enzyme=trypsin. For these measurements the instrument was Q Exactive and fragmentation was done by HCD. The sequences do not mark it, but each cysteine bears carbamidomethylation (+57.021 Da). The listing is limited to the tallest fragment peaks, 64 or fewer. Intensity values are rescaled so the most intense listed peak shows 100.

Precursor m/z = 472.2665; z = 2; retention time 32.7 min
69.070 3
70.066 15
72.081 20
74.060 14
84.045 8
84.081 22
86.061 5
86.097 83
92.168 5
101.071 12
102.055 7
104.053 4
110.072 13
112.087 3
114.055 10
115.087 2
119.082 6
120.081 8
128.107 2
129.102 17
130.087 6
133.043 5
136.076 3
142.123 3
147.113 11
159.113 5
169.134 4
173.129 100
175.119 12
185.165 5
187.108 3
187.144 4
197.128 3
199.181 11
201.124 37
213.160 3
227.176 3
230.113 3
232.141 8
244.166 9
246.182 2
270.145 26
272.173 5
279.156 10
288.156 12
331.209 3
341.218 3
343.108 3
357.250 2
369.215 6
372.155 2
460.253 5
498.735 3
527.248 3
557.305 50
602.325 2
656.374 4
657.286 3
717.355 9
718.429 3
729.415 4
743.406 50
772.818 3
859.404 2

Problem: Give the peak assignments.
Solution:
173.13	a2
743.41	y7
557.31	y5
201.12	b2
270.15	b3-H2O
72.08	imm(V)
70.07	imm(P)
74.06	a1
175.12	y1
288.16	b3
279.16	y5++
232.14	y2
84.05	imm(E-H2O)
102.06	imm(E)
369.22	b4-H2O
460.25	y4
159.11	internal VS-CO
169.13	internal VP-CO
656.37	y6
197.13	internal VP
187.11	internal VS
112.09	imm(R-NH3)

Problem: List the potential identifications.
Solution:
#1 TVSVPVEGR (99%)

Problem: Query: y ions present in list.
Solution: y1, y2, y4, y5, y6 and y7.

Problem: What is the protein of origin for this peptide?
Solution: Ras/Rap GTPase-activating protein SynGAP (Syngap1, F6SEU4), residues 85 to 93.

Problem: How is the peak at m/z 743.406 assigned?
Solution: The ion observed at m/z 743.406 is y7. It represents the last 7 residues (SVPVEGR), charge 1+.